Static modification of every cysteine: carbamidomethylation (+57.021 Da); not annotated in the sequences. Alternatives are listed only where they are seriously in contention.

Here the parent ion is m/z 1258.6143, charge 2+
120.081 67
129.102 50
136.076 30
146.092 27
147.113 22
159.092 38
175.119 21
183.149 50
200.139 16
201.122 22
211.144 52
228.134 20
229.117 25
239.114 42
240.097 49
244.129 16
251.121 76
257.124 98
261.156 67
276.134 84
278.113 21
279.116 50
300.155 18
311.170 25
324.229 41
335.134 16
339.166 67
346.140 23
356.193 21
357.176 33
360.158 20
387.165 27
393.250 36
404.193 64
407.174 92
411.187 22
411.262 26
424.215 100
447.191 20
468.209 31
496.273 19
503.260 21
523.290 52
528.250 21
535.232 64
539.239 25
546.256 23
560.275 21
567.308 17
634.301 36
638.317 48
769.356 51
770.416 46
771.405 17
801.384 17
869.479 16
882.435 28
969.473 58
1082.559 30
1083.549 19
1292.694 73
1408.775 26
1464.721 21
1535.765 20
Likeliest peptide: MFQQVEAFAGDPILSLMDVYNK
Match confidence: near certain
Modifications: none; Theoretical neutral mass: 2515.2127 Da; Error: +0.5 ppm; Protein match: Aminotransferase (tyrB, B4EYI8); Protein positions: 1-22; Neutral mass: 2515.214 Da; Order not fixed by the main ion series: M1-F2, E6-F8, G10-D11, P12-I13
Peaks accounted for: 147.113: y1 +K, 261.156: y2 +N, 424.215: y3 +Y, 523.290: y4 +V, 638.317: y5 +D, 769.356: y6 +M, 882.435: y7 +L, 969.473: y8 +S, 1082.559: y9 +L, 1292.694: y11 +PI, 1464.721: y13 +GD, 1535.765: y14 +A, 279.116: b2 +MF, 407.174: b3 +Q, 535.232: b4 +Q, 634.301: b5 +V, 129.102: y1-H2O, 244.129: y2-NH3, 251.121: a2, 183.149: int(PI-CO), 200.139: int(QV-CO), 201.122: int(LS), 211.144: int(PI), 228.134: int(QV), 229.117: int(VE), 257.124: int(QQ), 276.134: int(FQ), 278.113: int(YN), 300.155: int(VEA), 324.229: int(PIL), 339.166: int(QVE-H2O), 346.140: int(MDV), 356.193: int(QQV), 357.176: int(QVE), 360.158: int(LMD), 404.193: int(FQQ), 411.262: int(PILS), 447.191: int(SLMD), 503.260: int(FQQV), 120.081: Imm-F, 136.076: Imm-Y

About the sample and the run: Organisms in this study: Candida albicans and Proteus mirabilis HI4320. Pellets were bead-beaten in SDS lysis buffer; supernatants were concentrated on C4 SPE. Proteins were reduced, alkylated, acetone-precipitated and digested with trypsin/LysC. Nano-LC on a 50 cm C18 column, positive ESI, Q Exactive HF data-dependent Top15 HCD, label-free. Conditions of this sample: strain: HI4320; medium: KBM cell culture medium; treatment: none (unconditioned medium); time: 5 h. The peptides result from digestion with trypsin. Which instrument? Q Exactive HF.